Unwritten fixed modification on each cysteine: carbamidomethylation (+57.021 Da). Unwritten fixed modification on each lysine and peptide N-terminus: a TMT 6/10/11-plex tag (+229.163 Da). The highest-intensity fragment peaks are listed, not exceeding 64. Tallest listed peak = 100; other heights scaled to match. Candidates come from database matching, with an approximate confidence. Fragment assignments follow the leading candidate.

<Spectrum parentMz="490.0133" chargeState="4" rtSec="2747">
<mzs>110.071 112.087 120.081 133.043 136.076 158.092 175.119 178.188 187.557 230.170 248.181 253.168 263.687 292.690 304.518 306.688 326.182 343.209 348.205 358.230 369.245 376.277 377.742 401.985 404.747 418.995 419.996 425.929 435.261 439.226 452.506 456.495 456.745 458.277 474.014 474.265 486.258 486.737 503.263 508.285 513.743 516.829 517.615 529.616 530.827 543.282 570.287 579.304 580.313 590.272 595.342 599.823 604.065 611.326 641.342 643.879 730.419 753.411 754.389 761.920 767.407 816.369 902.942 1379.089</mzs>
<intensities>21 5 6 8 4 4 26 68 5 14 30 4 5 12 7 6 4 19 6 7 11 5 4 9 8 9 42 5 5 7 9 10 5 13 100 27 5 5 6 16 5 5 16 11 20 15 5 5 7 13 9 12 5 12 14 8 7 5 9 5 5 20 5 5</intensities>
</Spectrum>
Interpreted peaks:
175.119	y1
343.209	y3
590.272	y5
816.369	y7
486.737	y8²⁺
543.282	y9²⁺
599.823	y10²⁺
306.688	b3²⁺
158.092	y1-NH3
326.182	y3-NH3
595.342	b3-NH3
474.014	parent-CH4SO⁴⁺
112.087	immonium R-NH3
133.043	immonium C(cam)
230.170	whole tag
474.265	parent-CH4SO⁴⁺ iso1
First choice: RPEM[Oxidation]LLRPESCPAR
Estimated confidence: confident
PTMs: oxidation on M4 | Share of listed intensity explained: 37% | Bond coverage: 8 of 13 | Source protein: Agrin (AGRN, O00468) | Protein positions: 339-352 | Species: Homo sapiens | Residues whose order the peaks leave open: R1-E3, P8-E9, S10-C11, P12-A13

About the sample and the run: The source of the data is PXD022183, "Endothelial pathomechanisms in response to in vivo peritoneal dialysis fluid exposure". In terms of species, the sample is from Homo sapiens. The proteins were cleaved with trypsin. The peptide ions were fragmented by HCD; the mass spectrometer was Q Exactive.